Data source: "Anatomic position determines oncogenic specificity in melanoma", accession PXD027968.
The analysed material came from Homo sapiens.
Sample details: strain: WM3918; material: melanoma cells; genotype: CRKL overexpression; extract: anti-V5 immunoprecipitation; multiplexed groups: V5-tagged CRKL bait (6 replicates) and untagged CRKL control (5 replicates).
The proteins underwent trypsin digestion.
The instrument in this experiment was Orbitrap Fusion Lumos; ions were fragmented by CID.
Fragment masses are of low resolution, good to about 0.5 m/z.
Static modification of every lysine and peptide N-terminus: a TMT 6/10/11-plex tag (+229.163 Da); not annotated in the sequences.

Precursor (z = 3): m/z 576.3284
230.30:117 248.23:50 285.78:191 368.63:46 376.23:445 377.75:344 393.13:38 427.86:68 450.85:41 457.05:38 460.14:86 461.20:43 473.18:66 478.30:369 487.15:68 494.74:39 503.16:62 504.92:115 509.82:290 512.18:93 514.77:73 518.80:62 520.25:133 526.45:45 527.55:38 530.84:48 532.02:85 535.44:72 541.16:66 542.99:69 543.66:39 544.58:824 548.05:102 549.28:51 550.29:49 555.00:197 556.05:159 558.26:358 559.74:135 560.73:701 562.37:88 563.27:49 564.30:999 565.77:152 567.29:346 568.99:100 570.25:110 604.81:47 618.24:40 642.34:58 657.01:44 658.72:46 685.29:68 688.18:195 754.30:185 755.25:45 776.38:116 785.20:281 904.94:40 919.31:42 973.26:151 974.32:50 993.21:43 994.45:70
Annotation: 376.23 y1 | 570.25 y3 | 285.78 y3²⁺ | 754.30 y5 | 377.75 y5²⁺ | 520.25 y8²⁺ | 688.18 b5 | 785.20 b6 | 393.13 b6²⁺ | 973.26 b8 | 487.15 b8²⁺ | 478.30 b8-H2O²⁺ | 755.25 y5 13C | 974.32 b8 13C
Sequence: GSVSQPSTPSPPK (prob. 99%)
Modifications: only the fixed ones; Formula: C70[13C]8H129N17[15N]2O24; Monoisotopic mass: 1725.9667 Da; Explained intensity: 28%; Cleavages seen: 5 of 12; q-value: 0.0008; From protein: Protein transport protein Sec16A (SEC16A, O15027); Residues: 586-598; Taxon: Homo sapiens; Residues the ladder does not order: G1-Q5, S7-T8, P9-S10